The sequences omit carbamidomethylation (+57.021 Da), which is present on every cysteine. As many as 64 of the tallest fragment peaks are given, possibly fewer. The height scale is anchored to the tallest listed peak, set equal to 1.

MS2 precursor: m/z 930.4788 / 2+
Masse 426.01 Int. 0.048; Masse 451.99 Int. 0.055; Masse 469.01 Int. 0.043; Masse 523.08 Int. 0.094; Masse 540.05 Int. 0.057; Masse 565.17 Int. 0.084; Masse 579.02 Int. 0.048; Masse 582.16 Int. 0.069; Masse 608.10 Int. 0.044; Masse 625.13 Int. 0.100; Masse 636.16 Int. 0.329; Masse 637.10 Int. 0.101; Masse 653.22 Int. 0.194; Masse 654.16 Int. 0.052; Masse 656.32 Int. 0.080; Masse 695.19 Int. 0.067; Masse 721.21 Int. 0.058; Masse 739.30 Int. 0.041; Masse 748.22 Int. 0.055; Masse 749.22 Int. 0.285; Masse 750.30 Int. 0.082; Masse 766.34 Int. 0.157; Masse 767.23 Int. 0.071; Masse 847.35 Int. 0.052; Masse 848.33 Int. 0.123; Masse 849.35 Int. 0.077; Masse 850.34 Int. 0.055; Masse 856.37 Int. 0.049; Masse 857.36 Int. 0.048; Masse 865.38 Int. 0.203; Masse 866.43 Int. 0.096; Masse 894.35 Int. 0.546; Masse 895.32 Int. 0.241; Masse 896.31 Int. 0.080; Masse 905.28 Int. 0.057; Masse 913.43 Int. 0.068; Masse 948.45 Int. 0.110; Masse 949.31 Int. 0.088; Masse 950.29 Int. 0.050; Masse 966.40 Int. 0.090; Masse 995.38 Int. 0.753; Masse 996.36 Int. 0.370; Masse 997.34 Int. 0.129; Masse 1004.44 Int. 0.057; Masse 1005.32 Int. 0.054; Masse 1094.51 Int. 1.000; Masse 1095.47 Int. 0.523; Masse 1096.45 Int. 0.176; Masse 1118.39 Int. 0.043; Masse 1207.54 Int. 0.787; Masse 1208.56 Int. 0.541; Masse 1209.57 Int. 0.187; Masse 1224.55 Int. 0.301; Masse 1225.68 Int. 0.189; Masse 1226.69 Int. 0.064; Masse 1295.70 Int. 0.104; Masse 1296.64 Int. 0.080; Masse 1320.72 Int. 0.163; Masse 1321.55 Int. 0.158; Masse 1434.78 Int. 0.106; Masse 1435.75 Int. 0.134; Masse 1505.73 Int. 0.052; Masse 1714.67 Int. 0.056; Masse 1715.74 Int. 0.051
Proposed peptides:
1. APDAANLIVTPAFSDMVK: firm
Elemental formula: C83H134N20O26S
Intensity explained: 73%
Backbone bonds with an ion: 7 of 17
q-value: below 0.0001
Residues the ladder does not order: A1-A4, P11-K18
Annotation:
Masse 426.01 Int. 0.048 <b5+>; Masse 451.99 Int. 0.055 <unknown>; Masse 469.01 Int. 0.043 <unknown>; Masse 523.08 Int. 0.094 <b6-NH3+>; Masse 540.05 Int. 0.057 <b6+>; Masse 565.17 Int. 0.084 <unknown>; Masse 579.02 Int. 0.048 <unknown>; Masse 582.16 Int. 0.069 <unknown>; Masse 608.10 Int. 0.044 <unknown>; Masse 625.13 Int. 0.100 <unknown>; Masse 636.16 Int. 0.329 <b7-NH3+>; Masse 637.10 Int. 0.101 <b7-NH3+ iso1>; Masse 653.22 Int. 0.194 <b7+>; Masse 654.16 Int. 0.052 <b7+ iso1>; Masse 656.32 Int. 0.080 <unknown>; Masse 695.19 Int. 0.067 <unknown>; Masse 721.21 Int. 0.058 <unknown>; Masse 739.30 Int. 0.041 <unknown>; Masse 748.22 Int. 0.055 <b8-H2O+>; Masse 749.22 Int. 0.285 <b8-NH3+>; Masse 750.30 Int. 0.082 <b8-NH3+ iso1>; Masse 766.34 Int. 0.157 <b8+>; Masse 767.23 Int. 0.071 <b8+ iso1>; Masse 847.35 Int. 0.052 <b9-H2O+>; Masse 848.33 Int. 0.123 <b9-NH3+>; Masse 849.35 Int. 0.077 <b9-NH3+ iso1>; Masse 850.34 Int. 0.055 <unknown>; Masse 856.37 Int. 0.049 <unknown>; Masse 857.36 Int. 0.048 <unknown>; Masse 865.38 Int. 0.203 <b9+>; Masse 866.43 Int. 0.096 <b9+ iso1>; Masse 894.35 Int. 0.546 <y8+>; Masse 895.32 Int. 0.241 <y8+ iso1>; Masse 896.31 Int. 0.080 <unknown>; Masse 905.28 Int. 0.057 <unknown>; Masse 913.43 Int. 0.068 <unknown>; Masse 948.45 Int. 0.110 <b10-H2O+>; Masse 949.31 Int. 0.088 <unknown>; Masse 950.29 Int. 0.050 <unknown>; Masse 966.40 Int. 0.090 <b10+>; Masse 995.38 Int. 0.753 <y9+>; Masse 996.36 Int. 0.370 <y9+ iso1>; Masse 997.34 Int. 0.129 <unknown>; Masse 1004.44 Int. 0.057 <unknown>; Masse 1005.32 Int. 0.054 <unknown>; Masse 1094.51 Int. 1.000 <y10+>; Masse 1095.47 Int. 0.523 <y10+ iso1>; Masse 1096.45 Int. 0.176 <unknown>; Masse 1118.39 Int. 0.043 <unknown>; Masse 1207.54 Int. 0.787 <y11+>; Masse 1208.56 Int. 0.541 <y11+ iso1>; Masse 1209.57 Int. 0.187 <unknown>; Masse 1224.55 Int. 0.301 <unknown>; Masse 1225.68 Int. 0.189 <unknown>; Masse 1226.69 Int. 0.064 <unknown>; Masse 1295.70 Int. 0.104 <unknown>; Masse 1296.64 Int. 0.080 <unknown>; Masse 1320.72 Int. 0.163 <y12+>; Masse 1321.55 Int. 0.158 <y12+ iso1>; Masse 1434.78 Int. 0.106 <y13+>; Masse 1435.75 Int. 0.134 <unknown>; Masse 1505.73 Int. 0.052 <y14+>; Masse 1714.67 Int. 0.056 <unknown>; Masse 1715.74 Int. 0.051 <unknown>

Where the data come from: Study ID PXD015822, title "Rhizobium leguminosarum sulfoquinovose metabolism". Sample from Rhizobium cf. leguminosarum. Experimental condition: material: whole cell lysate; treatment: sulfoquinovose. Enzymatic digestion was performed using trypsin. The fragmentation method was CID, and the measurements were made on LTQ Orbitrap Elite. Fragment m/z values are accurate only to about 0.5.